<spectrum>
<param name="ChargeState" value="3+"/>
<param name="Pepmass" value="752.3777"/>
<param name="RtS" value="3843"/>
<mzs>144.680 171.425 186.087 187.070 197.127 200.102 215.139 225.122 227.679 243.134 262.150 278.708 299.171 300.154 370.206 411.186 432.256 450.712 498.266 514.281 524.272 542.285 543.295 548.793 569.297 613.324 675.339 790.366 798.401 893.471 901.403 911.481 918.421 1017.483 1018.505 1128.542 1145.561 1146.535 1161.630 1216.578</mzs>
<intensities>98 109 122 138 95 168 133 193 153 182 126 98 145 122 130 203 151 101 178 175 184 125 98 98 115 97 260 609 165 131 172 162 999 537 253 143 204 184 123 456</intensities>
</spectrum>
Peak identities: 186.087 GQ internal | 187.070 EG internal | 200.102 QA internal | 215.139 a2 | 225.122 b2-H2O | 243.134 b2 | 262.150 y2 | 299.171 GQL internal | 300.154 LEG internal | 370.206 QLQ internal | 411.186 b4-H2O | 432.256 y4 | 450.712 y8-H2O(2+) | 524.272 b5-H2O | 542.285 b5 | 543.295 y5-H2O | 613.324 b6 | 675.339 y6 | 790.366 y7 | 798.401 b8 | 893.471 b9-H2O | 901.403 y8-NH3 | 911.481 b9 | 918.421 y8 | 1017.483 y9 | 1128.542 y10-NH3 | 1145.561 y10 | 1216.578 y11
Ranking:
1) ELEGLAGQLQAQVQDNEGLSR	99%
Theoretical neutral mass: 2254.1190 Da; Mass error: -3.4 ppm; Share of listed intensity explained: 79%; Cleavages seen: 13 of 20; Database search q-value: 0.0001; Protein match: Golgin subfamily A member 2 (GOLGA2, Q08379); Location: 475-495; Precursor neutral mass: 2254.111 Da

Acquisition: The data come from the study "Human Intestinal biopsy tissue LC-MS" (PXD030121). The sample derives from Homo sapiens. Peptides were generated by digestion with trypsin. Note that the data were acquired on Orbitrap Exploris 480 with HCD fragmentation.